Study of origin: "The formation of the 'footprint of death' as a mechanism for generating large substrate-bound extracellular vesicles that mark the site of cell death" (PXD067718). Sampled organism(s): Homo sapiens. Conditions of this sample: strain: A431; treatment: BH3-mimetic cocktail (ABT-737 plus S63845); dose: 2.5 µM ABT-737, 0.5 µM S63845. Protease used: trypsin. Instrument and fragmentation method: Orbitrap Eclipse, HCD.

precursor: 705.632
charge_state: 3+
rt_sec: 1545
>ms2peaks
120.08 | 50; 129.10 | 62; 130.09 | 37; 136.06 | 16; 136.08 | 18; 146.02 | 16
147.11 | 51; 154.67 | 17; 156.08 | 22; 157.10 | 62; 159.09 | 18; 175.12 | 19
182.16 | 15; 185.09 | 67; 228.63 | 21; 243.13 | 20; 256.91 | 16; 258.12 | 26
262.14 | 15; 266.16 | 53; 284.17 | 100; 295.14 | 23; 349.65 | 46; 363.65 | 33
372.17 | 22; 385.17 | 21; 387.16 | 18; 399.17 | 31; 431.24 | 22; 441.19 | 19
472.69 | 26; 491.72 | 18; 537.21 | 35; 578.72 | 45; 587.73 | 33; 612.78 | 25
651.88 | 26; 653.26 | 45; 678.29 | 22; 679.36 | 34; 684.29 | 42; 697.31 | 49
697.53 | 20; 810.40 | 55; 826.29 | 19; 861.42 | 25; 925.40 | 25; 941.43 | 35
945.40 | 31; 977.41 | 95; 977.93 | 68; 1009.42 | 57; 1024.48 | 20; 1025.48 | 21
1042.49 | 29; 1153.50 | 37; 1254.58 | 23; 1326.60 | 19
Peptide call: PSQM(ox)EHAM(ox)ETMMFTFHK [secure]
Modifications: oxidation on M4 and oxidation on M8; Elemental formula: C90H135N23O28S4; Monoisotopic mass: 2113.8730 Da; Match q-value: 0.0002; Source protein: Protein S100-A10 (S100A10, P60903); Protein positions: 2-18; Neutral mass: 2113.874 Da; Order taken from the database: Q3-H6, F13-T14
Assignments: 120.08 (Imm-F), 129.10 (y1-H2O+), 130.09 (y1-NH3+), 147.11 (y1+), 157.10 (a2+), 185.09 (b2+), 266.16 (y2-H2O+), 284.17 (y2+), 295.14 (b3-H2O+), 363.65 (b6++), 399.17 (b7++), 431.24 (y3+), 472.69 (b8++), 537.21 (b9++), 578.72 (b10-H2O++), 587.73 (b10++), 653.26 (b11++), 679.36 (y5+), 810.40 (y6+), 1009.42 (y16++), 1024.48 (y8-H2O+), 1025.48 (y8-H2O+ 13C), 1042.49 (y8+)